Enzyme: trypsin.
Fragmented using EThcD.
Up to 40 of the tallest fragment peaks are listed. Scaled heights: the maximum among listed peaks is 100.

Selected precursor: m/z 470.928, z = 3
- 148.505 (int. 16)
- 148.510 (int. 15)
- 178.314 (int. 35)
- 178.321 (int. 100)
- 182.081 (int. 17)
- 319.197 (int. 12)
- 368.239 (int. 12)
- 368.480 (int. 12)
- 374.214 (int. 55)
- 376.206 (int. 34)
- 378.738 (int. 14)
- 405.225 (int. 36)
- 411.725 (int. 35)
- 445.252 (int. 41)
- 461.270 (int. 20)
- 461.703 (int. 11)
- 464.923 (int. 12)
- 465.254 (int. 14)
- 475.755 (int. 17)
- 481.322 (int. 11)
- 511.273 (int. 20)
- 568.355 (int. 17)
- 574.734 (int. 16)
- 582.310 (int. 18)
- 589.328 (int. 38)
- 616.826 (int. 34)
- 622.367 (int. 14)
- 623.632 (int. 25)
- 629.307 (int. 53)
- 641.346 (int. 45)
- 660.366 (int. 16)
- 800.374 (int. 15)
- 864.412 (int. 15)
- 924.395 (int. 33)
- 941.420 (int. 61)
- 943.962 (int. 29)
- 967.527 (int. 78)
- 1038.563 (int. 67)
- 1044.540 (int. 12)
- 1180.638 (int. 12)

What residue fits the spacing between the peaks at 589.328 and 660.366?
A gap of 71.038 fits alanine (A), residue mass 71.037.

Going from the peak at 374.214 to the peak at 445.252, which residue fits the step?
A residue mass of 71.037, that of alanine (A), matches the observed gap of 71.038.

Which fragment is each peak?
y3 at 319.197; c3 at 368.239; z4 at 374.214; b7++ at 376.206; b8++ at 411.725; z5 at 445.252; y5 at 461.270; parent-H2O+++ at 464.923; parent-NH3+++ at 465.254; b9++ at 475.755; c4 at 481.322; b10++ at 511.273; c5 at 568.355; b12++ at 582.310; y6 at 589.328; b6 at 622.367; c13++ at 641.346; y7 at 660.366; c9 at 967.527; c10 at 1038.563; z11 at 1044.540; c12 at 1180.638

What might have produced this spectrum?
{"RPPLSAEAQAAATK": "high"}

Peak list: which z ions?
z4, z5 and z11.

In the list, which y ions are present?
y3, y5, y6 and y7.

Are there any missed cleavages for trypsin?
No missed sites.